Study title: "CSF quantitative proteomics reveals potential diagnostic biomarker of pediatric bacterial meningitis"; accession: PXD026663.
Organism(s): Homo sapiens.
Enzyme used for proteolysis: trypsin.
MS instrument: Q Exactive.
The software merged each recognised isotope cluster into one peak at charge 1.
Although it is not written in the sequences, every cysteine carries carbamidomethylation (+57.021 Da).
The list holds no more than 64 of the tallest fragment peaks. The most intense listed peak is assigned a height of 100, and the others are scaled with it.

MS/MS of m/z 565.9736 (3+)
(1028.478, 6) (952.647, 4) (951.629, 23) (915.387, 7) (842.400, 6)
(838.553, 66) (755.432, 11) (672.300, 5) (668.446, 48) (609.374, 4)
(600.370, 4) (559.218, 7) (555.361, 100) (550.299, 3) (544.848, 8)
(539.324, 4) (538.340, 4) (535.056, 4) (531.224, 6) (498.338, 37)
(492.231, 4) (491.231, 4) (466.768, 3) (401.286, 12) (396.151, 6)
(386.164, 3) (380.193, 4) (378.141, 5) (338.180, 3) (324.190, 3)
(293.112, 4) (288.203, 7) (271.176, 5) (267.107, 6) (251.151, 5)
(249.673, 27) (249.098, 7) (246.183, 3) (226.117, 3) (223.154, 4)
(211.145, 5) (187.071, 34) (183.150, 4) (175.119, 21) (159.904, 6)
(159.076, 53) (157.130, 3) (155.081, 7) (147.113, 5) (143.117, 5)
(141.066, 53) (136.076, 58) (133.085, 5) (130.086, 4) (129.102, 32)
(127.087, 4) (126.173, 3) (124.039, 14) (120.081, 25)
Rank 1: GEYEEHLGILGPIIR, 99%
Mods: none
Formula: C77H122N20O23
Monoisotopic mass: 1694.8992 Da
Error: -0.1 ppm
Intensity explained: 74%
Backbone bonds with an ion: 12 of 14
Source protein: Coagulation factor V (F5, P12259)
Protein positions: 1635-1649
Measured neutral mass: 1694.899 Da
Peak labels:
| m/z | ion |
|---|---|
| 555.361 | y5 |
| 838.553 | y8 |
| 136.076 | imm Y |
| 159.076 | a2 |
| 668.446 | y6 |
| 498.338 | y4 |
| 187.071 | b2 |
| 249.673 | y4++ |
| 951.629 | y9 |
| 175.119 | y1 |
| 401.286 | y3 |
| 755.432 | y13++ |
| 544.848 | y10++ |
| 288.203 | y2 |
| 155.081 | internal GP |
| 915.387 | b8 |
| 559.218 | internal YEEH |
| 249.098 | internal EH-H2O |
| 267.107 | internal EH |
| 396.151 | internal EEH |
| 1028.478 | b9 |
| 251.151 | internal HL |
| 271.176 | y2-NH3 |
| 211.145 | internal PI |
| 378.141 | internal EEH-H2O |
| 183.150 | internal PI-CO |
| 223.154 | internal HL-CO |
| 538.340 | y5-NH3 |
| 293.112 | internal EY |
| 380.193 | internal EHL |
| 600.370 | y11-H2O++ |
| 127.087 | internal GP-CO |
| 609.374 | y11++ |